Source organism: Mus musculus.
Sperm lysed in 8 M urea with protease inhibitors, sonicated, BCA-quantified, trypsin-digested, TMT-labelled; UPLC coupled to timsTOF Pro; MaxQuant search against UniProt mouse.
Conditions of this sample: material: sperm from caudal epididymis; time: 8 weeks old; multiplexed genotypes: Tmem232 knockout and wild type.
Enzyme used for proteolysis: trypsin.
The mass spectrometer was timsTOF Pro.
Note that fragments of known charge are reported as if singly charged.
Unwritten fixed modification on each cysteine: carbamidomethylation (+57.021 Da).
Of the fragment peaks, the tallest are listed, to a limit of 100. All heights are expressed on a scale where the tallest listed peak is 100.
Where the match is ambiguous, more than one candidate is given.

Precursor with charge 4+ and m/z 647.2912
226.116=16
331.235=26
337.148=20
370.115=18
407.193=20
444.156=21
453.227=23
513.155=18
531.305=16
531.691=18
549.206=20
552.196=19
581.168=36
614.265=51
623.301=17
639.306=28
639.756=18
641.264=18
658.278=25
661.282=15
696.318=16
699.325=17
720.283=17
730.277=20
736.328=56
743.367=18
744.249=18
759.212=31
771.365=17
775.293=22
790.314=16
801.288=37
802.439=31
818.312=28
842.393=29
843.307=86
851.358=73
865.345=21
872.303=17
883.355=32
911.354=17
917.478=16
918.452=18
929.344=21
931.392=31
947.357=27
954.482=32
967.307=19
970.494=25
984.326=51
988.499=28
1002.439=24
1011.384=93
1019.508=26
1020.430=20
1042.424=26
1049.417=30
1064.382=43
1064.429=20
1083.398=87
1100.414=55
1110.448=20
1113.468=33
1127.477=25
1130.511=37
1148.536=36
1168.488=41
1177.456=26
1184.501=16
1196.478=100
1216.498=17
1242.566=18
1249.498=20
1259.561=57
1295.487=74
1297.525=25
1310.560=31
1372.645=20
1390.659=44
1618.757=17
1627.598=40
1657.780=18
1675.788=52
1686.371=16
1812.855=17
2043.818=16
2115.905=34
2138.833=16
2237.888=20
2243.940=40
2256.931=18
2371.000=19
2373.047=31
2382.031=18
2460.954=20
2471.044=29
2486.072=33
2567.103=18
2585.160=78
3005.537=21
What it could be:
1. VN(-17.03)KECCHGDLLECADDRAELAK, fair
Neutral mass: 2585.136 Da
Marked peaks:
331.235,y3
531.305,y5
614.265,b5
639.306,y11++
743.367,y13-H2O++
802.439,y7
883.355,a7
911.354,b7
917.478,y8
970.494,y9-H2O
988.499,y9
1083.398,b9
1130.511,y10-H2O
1148.536,y10
1168.488,a10
1196.478,b10
1259.561,y11-H2O
1372.645,y12-H2O
1390.659,y12
1618.757,y14
1657.780,y15-H2O
1675.788,y15
1812.855,y16
2115.905,y18-NH3
2237.888,b19-H2O
2243.940,y19-H2O
2373.047,y20-NH3